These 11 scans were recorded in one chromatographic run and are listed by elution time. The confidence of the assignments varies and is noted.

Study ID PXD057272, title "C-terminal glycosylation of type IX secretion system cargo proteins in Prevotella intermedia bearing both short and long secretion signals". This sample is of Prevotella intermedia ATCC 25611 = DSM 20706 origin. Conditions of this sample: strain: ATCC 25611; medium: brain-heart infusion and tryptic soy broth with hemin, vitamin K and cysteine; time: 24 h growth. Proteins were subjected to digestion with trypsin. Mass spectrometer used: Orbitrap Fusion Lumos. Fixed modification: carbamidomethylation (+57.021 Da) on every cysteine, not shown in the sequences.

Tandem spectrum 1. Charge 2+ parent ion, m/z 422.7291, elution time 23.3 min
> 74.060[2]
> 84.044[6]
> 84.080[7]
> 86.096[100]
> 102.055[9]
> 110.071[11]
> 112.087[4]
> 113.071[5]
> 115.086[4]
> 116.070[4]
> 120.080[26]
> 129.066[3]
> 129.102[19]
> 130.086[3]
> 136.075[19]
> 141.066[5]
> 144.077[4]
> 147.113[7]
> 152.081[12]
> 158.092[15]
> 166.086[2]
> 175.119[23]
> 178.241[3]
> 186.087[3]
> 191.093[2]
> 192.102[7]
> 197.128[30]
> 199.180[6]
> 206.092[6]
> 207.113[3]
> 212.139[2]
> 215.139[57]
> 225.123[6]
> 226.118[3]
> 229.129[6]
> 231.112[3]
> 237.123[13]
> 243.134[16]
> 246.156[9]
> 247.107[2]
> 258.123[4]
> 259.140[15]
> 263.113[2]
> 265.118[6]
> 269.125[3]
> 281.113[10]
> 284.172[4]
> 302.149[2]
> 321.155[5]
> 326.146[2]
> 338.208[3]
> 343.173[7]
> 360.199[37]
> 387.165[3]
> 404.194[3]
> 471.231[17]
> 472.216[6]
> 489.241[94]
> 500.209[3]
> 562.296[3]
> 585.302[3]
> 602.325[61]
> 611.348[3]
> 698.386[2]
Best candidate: ELIENAR
Certainty: 95%
Precursor error: -1.6 ppm; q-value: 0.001
Peak assignments: [(84.04, "imm. E-H2O"), (86.10, "imm. L/I"), (102.06, "a1+"), (112.09, "imm. R-NH3"), (158.09, "y1-NH3+"), (175.12, "y1+"), (186.09, "internal-NA"), (215.14, "a2+"), (225.12, "b2-H2O+"), (229.13, "y2-NH3+"), (243.13, "b2+"), (246.16, "y2+"), (338.21, "b3-H2O+"), (343.17, "y3-NH3+"), (360.20, "y3+"), (471.23, "y4-H2O+"), (472.22, "y4-NH3+"), (489.24, "y4+"), (585.30, "y5-NH3+"), (602.33, "y5+"), (698.39, "y6-NH3+")]

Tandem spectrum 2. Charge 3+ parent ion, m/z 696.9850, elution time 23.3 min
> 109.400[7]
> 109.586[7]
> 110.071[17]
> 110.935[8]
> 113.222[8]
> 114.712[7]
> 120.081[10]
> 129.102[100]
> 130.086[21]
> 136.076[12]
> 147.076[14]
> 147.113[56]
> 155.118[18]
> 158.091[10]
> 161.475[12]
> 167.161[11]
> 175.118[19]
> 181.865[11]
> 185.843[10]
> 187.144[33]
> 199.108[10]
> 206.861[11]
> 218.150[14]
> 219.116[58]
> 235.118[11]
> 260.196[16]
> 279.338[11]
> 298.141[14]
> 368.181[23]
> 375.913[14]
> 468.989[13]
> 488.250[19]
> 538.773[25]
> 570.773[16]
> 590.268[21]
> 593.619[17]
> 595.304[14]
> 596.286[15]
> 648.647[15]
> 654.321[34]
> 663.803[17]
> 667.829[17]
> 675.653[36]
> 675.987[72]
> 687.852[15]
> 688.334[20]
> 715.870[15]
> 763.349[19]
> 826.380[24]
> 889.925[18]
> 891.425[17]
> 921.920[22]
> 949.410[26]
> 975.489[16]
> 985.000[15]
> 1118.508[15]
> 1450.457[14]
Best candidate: no confident match

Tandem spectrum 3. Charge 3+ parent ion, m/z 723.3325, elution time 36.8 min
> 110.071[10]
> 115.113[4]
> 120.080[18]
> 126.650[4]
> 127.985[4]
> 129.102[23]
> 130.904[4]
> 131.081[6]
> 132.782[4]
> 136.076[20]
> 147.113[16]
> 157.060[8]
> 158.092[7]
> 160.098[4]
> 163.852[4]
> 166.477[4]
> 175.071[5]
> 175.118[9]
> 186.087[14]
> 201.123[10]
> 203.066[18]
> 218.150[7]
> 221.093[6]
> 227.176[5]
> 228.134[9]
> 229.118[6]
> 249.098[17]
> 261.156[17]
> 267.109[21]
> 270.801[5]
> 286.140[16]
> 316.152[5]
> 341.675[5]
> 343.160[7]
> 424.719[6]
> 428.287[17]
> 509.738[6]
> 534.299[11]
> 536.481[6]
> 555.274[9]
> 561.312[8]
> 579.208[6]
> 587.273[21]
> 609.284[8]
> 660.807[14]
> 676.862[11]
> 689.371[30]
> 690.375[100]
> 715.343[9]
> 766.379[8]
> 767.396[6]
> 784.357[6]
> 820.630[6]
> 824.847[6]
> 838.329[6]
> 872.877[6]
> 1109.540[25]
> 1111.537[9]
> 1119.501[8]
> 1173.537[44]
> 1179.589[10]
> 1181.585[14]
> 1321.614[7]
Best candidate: no peptide assigned

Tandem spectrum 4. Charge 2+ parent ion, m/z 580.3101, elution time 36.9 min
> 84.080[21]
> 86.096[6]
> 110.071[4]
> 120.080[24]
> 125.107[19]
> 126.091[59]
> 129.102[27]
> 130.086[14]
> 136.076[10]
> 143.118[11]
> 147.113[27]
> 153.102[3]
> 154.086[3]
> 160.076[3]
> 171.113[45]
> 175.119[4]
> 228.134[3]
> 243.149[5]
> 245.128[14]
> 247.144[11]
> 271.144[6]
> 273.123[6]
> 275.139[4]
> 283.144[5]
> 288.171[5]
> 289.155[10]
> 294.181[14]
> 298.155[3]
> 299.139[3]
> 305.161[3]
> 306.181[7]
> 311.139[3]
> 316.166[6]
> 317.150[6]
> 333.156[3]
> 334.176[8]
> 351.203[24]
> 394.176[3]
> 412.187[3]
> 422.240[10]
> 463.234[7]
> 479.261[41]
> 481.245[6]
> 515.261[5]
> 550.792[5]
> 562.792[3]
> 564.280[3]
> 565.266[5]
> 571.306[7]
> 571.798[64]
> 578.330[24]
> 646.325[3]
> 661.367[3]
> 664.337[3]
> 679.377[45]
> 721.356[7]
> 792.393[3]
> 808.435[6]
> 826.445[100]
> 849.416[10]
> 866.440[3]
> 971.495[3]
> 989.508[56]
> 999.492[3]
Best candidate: unassigned

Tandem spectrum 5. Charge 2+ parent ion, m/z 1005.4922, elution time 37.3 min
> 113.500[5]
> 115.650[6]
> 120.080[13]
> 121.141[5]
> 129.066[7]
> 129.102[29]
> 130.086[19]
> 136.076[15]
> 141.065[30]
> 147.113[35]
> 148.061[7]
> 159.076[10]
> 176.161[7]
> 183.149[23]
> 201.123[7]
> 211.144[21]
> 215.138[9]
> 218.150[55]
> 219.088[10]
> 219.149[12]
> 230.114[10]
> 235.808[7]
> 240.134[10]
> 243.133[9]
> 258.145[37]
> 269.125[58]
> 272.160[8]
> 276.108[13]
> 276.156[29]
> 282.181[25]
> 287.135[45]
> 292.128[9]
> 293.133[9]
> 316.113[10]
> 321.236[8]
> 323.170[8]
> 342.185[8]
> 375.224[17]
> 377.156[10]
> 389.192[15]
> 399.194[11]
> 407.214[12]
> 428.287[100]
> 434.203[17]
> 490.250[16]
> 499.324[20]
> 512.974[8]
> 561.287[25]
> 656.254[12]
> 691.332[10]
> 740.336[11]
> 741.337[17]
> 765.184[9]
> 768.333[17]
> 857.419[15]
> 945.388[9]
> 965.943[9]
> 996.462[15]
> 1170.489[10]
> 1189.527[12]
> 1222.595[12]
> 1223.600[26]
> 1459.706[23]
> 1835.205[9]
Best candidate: not identified

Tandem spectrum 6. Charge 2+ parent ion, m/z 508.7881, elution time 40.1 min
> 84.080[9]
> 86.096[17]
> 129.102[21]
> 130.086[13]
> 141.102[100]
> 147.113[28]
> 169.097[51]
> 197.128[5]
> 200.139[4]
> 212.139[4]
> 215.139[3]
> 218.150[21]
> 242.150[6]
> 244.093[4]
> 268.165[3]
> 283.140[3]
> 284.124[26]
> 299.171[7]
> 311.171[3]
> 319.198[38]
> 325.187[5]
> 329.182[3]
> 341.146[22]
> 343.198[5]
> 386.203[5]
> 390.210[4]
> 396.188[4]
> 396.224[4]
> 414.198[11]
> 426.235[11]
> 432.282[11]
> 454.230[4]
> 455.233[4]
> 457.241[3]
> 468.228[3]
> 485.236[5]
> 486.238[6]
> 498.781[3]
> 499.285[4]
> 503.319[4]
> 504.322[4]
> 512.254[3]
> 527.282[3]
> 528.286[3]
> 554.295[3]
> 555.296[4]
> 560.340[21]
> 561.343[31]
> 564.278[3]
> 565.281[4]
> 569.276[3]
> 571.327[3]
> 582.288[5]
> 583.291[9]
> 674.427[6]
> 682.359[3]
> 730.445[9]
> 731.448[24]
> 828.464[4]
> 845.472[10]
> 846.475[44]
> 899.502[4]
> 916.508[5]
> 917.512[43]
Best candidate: no peptide assigned

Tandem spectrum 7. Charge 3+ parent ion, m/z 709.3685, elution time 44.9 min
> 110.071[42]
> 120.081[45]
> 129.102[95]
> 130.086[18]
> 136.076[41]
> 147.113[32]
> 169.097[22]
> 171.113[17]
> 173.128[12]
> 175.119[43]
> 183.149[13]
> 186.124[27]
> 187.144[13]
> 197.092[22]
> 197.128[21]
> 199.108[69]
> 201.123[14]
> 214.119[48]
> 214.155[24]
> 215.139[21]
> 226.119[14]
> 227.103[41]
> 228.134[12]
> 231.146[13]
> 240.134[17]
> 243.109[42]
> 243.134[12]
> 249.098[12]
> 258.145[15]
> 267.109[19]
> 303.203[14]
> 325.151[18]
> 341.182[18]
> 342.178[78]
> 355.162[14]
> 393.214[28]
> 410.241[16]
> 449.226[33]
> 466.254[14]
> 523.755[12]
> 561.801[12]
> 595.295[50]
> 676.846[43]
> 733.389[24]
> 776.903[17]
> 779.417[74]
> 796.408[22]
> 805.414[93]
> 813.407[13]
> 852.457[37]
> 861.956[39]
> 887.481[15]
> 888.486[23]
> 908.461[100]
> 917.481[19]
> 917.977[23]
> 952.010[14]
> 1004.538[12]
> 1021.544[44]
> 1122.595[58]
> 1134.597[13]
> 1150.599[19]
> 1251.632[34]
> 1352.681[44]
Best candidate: unknown

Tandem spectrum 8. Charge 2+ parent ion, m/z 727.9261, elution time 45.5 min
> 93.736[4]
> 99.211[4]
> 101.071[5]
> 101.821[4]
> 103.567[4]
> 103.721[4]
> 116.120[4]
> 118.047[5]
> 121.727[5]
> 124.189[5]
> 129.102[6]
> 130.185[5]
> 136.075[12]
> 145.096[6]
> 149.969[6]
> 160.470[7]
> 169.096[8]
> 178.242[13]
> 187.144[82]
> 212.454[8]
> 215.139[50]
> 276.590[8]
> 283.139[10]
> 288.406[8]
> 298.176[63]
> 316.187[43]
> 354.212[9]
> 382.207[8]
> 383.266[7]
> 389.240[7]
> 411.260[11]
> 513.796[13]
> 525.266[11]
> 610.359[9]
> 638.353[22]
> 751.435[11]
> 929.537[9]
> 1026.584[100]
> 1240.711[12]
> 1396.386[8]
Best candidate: no confident match

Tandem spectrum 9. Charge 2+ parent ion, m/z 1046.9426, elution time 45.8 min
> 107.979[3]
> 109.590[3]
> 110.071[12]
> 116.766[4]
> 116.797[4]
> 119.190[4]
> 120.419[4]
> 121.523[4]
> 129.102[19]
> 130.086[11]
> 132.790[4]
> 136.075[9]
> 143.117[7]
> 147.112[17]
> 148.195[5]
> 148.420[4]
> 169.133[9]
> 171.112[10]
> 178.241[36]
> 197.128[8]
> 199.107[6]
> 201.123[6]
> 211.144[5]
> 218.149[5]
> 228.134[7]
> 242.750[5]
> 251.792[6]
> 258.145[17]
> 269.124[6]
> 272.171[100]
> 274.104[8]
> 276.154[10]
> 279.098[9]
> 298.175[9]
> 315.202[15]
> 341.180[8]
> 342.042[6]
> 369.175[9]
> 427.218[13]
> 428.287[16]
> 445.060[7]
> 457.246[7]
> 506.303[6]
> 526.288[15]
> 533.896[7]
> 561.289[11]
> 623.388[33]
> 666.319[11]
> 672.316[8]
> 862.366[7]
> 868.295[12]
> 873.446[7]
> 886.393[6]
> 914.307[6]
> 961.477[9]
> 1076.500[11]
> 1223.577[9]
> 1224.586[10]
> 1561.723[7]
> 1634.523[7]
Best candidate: no reliable match

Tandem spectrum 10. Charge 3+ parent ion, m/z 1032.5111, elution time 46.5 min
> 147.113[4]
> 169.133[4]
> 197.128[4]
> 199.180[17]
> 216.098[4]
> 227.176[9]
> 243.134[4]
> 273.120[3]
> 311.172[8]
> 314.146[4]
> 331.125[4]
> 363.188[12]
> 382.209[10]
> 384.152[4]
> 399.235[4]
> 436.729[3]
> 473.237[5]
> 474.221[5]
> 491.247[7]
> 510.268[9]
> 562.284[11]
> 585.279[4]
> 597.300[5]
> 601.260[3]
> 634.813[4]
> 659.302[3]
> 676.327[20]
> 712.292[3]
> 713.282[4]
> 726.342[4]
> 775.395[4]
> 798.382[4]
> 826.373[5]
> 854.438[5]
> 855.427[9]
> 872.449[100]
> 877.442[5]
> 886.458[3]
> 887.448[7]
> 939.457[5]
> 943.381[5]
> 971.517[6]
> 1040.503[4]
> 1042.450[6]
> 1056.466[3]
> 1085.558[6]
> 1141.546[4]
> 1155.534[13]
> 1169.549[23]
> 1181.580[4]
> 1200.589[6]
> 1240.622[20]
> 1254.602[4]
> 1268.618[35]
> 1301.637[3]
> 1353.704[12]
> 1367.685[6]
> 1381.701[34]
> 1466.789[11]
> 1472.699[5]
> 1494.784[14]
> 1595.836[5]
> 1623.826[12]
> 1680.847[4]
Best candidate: VGFPEVQQVIESLTNEGGKFGGLM[Oxidation]AEQSK
Certainty: 50%
Peak assignments: [(147.11, "y1+"), (473.24, "y4-H2O+"), (474.22, "y4-NH3+"), (491.25, "y4+"), (562.28, "y5+"), (597.30, "y11-H2O++"), (634.81, "y12++"), (872.45, "y9-CH4SO+"), (1268.62, "y12+"), (1367.69, "b26++"), (1623.83, "b15-H2O+")]

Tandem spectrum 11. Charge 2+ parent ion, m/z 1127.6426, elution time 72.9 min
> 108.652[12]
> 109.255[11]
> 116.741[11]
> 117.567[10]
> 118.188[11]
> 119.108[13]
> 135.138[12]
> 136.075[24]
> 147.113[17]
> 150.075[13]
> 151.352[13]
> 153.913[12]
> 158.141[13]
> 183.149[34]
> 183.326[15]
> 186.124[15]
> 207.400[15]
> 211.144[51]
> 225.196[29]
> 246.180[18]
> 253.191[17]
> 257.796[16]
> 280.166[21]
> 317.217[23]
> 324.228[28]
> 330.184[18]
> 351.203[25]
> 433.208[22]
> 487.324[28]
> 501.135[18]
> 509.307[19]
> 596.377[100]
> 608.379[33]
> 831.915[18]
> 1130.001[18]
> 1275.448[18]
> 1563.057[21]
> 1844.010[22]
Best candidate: none found